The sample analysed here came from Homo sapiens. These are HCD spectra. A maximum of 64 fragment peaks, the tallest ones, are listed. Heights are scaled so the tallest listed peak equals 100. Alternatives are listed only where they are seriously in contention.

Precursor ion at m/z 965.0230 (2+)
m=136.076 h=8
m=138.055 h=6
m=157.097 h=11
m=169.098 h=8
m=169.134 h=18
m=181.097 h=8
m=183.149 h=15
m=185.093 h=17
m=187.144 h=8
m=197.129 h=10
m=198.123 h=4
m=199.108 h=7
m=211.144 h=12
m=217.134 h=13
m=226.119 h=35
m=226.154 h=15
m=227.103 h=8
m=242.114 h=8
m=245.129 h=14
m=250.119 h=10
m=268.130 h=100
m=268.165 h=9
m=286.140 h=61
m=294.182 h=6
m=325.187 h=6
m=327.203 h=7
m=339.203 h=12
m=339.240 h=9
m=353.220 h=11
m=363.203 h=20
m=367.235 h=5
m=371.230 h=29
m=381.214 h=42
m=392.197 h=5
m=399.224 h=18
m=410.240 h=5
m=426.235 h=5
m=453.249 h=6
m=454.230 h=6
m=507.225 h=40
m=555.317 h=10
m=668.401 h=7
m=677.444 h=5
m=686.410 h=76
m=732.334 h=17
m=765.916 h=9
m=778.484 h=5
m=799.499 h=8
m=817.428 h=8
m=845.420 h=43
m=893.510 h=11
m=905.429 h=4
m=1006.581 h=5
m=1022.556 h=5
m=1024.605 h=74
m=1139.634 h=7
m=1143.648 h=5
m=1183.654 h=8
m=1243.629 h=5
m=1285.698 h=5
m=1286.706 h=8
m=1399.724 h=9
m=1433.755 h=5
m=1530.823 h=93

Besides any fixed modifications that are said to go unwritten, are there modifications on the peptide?
Nope.

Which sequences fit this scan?
SPTIPFFDPQIPKLTDL
Est. probability: 99%
Next best: none close

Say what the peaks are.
[(157.097, "a2"), (181.097, "internal PT-18"), (183.149, "internal IP-28"), (185.093, "b2"), (198.123, "internal PQ-28"), (199.108, "internal PT"), (211.144, "internal IP"), (217.134, "internal PF-28"), (226.119, "internal PQ"), (226.154, "internal PK"), (245.129, "internal PF"), (268.130, "b3-18"), (286.140, "b3"), (339.203, "internal PQI"), (339.240, "internal IPK"), (371.230, "a4"), (381.214, "b4-18"), (392.197, "internal PFF"), (399.224, "b4"), (454.230, "internal DPQI"), (507.225, "internal PFFD"), (555.317, "internal PKLTD"), (668.401, "y6-18"), (686.410, "y6"), (732.334, "internal PFFDPQ"), (765.916, "y13(2+)"), (799.499, "y7"), (1024.605, "y9"), (1139.634, "y10"), (1243.629, "b11"), (1286.706, "y11"), (1530.823, "y13")]

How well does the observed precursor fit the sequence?
Compared with the calculated m/z (965.0220), the error amounts to +1.0 ppm.